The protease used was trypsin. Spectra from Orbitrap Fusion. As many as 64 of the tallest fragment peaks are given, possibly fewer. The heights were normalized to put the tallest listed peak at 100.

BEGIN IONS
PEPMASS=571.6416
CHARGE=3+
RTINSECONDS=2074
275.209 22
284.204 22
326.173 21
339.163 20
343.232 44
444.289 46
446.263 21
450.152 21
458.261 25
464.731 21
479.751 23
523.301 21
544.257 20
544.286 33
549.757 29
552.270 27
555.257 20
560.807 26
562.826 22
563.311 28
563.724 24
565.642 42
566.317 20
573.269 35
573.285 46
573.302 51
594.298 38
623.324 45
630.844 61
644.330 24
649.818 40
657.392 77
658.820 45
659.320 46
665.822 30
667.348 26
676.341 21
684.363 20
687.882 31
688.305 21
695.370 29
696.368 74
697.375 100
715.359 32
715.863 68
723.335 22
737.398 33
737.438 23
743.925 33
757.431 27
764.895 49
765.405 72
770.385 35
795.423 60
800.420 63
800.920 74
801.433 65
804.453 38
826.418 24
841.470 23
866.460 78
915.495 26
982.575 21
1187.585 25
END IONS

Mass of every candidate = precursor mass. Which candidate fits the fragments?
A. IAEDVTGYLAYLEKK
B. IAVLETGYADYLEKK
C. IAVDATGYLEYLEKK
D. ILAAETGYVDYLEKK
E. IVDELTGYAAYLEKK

Answer: B
Matched fragment ions of the b and y series: 3 for A, 9 for B, 4 for C, 3 for D and 2 for E.

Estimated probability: 0.99
Fragment assignments: 275.21 is y2+; 565.64 is parent-H2O+++; 594.30 is y10++; 649.82 is y11-H2O++; 658.82 is y11++; 659.32 is y11++ iso1; 715.36 is y12++; 764.90 is y13++; 795.42 is y6+; 800.42 is y14++; 800.92 is y14++ iso1; 866.46 is y7+; 1187.59 is y10+